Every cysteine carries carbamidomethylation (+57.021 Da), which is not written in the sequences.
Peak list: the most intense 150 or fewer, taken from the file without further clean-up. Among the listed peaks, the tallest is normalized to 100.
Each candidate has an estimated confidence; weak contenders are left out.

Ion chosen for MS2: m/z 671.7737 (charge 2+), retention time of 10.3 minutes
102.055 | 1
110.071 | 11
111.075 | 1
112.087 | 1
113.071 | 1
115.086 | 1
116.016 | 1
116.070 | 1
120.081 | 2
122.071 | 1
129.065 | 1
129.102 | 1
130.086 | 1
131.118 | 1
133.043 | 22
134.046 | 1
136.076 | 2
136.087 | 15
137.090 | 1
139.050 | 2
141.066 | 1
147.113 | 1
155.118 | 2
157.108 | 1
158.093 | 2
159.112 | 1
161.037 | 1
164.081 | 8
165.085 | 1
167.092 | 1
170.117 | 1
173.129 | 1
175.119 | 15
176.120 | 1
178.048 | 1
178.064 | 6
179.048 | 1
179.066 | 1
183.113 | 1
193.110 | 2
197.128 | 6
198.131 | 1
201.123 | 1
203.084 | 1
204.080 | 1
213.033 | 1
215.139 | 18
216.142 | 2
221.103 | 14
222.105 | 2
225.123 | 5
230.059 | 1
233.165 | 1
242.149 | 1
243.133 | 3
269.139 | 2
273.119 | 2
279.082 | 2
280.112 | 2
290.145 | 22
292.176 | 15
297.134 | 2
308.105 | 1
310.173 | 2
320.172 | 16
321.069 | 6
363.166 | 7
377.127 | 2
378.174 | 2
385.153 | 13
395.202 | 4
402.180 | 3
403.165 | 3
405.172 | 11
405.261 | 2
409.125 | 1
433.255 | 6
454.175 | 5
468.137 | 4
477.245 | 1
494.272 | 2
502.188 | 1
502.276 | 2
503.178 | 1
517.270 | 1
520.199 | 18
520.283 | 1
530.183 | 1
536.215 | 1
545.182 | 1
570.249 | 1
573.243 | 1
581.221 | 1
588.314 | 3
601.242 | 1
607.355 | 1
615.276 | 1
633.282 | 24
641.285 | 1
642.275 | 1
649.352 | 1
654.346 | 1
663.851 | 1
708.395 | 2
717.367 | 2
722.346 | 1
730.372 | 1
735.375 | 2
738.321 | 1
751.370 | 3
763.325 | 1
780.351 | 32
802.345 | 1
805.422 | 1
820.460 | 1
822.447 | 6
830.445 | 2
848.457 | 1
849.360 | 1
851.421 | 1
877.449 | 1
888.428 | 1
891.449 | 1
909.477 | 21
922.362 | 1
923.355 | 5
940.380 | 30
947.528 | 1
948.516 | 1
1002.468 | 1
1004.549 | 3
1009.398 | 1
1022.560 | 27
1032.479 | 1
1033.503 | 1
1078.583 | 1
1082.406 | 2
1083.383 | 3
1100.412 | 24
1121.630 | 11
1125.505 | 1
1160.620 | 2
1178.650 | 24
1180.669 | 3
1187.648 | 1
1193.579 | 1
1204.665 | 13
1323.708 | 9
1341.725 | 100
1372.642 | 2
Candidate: ELCCFLDDDR (prob. 0.99)
PTMs: only the fixed ones
Chemical formula: C54H83N15O21S2
Mass error: -0.1 ppm
Intensity explained: 38%
Bonds covered: 8 of 9
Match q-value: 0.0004
Order not fixed by the main ion series: E1-L2
Peak identities: 175.119 y1, 290.145 y2, 405.172 y3, 520.199 y4, 633.282 y5, 780.351 y6, 940.380 y7, 1100.412 y8, 243.133 b2, 403.165 b3, 157.108 y1-H2O, 158.093 y1-NH3, 273.119 y2-NH3, 502.188 y4-H2O, 615.276 y5-H2O, 763.325 y6-NH3, 922.362 y7-H2O, 923.355 y7-NH3, 1082.406 y8-H2O, 1083.383 y8-NH3, 225.123 b2-H2O, 385.153 b3-H2O, 545.182 b4-H2O, 102.055 a1, 215.139 a2, 468.137 int CCF, 536.215 int CFLD, 581.221 int LCCF, 112.087 Imm-R-NH3, 120.081 Imm-F, 133.043 Imm-C(cam), 134.046 Imm-C(cam) 13C, 176.120 y1 13C, 216.142 a2 13C

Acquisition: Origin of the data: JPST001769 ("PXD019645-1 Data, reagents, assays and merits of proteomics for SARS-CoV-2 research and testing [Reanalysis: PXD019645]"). The proteins underwent trypsin digestion. Measured on Orbitrap Fusion Lumos.